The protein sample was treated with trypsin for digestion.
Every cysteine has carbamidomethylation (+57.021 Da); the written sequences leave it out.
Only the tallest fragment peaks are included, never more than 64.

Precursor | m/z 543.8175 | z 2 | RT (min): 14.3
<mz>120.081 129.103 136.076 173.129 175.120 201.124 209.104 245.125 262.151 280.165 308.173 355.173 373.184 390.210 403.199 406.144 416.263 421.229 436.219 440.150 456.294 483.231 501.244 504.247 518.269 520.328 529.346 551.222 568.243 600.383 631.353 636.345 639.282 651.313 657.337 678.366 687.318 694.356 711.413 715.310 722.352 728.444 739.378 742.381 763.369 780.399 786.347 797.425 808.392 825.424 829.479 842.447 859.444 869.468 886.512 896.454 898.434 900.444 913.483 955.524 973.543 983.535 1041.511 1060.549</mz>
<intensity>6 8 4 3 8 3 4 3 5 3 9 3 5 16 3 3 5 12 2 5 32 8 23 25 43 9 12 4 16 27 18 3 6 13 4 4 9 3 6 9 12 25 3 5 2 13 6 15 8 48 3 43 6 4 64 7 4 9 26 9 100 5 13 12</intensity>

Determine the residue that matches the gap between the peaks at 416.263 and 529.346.
The gap equals 113.083 and corresponds to leucine or isoleucine (L/I), which has a residue mass of 113.084.

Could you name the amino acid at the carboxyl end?
Arginine, written R.

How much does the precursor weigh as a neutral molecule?
1085.620 Da, the result of (m/z minus 1.00728) times 2.

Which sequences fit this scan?
ISGTQALIQR
Match probability: 99%

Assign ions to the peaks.
173.129 = a2, 175.120 = y1, 201.124 = b2, 416.263 = y3, 529.346 = y4, 600.383 = y5, 711.413 = y6-NH3, 728.444 = y6, 886.512 = y8, 955.524 = y9-H2O, 973.543 = y9

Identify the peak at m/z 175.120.
Ion y1 is the peak at m/z 175.120: the last residue (R), charge 1+.